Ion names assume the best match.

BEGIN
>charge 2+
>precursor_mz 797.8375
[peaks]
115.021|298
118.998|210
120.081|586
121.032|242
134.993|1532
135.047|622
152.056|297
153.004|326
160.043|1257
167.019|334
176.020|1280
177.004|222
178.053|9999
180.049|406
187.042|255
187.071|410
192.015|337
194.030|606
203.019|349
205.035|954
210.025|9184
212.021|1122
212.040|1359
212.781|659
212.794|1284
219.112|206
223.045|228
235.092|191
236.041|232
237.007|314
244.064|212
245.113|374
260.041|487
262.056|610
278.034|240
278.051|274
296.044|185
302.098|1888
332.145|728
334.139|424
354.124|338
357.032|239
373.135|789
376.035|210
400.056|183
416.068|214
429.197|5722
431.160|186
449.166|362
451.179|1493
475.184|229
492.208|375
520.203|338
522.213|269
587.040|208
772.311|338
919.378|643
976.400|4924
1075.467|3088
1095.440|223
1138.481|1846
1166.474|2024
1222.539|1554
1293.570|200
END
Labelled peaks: no assignments
Top candidate: no confident match

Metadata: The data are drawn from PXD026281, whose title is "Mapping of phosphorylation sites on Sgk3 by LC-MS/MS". The origin of the sample is Homo sapiens. Digestion enzyme: Glu-C. Measurements were performed with Q Exactive as the instrument. The peak lists were processed by MaxQuant, which moves fragments of known charge to their 1+ m/z.